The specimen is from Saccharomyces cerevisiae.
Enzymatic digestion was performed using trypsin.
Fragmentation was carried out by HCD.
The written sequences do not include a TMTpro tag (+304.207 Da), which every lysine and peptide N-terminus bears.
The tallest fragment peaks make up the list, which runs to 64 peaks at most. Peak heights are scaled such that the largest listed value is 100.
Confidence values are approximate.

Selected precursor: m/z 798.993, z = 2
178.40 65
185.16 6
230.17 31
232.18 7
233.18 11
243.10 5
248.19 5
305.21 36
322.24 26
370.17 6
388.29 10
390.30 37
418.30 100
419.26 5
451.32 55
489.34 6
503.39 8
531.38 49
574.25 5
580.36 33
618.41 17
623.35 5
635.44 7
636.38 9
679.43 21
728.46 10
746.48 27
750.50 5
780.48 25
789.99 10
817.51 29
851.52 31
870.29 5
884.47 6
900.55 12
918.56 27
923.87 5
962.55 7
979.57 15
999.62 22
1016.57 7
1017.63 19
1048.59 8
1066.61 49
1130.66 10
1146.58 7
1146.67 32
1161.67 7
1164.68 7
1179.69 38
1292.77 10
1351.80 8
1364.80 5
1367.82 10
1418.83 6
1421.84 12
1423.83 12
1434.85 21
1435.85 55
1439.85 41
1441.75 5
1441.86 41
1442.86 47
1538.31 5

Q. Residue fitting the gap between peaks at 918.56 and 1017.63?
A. gap=99.07; residue=valine (V); residue mass=99.07

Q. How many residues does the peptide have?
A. Number of residues: 9.

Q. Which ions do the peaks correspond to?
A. y1 = 451.32; y2 = 580.36; y3 = 679.43; y4 = 780.48; y5 = 851.52; y6 = 979.57; y7 = 1066.61; y8 = 1179.69; b1 = 418.30; b2 = 531.38; b3 = 618.41; b4 = 746.48; b5 = 817.51; b6 = 918.56; b7 = 1017.63; b8 = 1146.67; y6-NH3 = 962.55; y7-H2O = 1048.59; b4-H2O = 728.46; b6-H2O = 900.55; b7-H2O = 999.62; a1 = 390.30; a2 = 503.39; precursor-H2O++ = 789.99; tag ion = 305.21

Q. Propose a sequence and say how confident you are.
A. LISQATVEK
Est. probability: 0.99

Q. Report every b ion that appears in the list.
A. b1, b2, b3, b4, b5, b6, b7 and b8.

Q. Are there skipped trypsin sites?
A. None.

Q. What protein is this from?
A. Ino eighty subunit 5 (IES5, P40060), residues 67 to 75.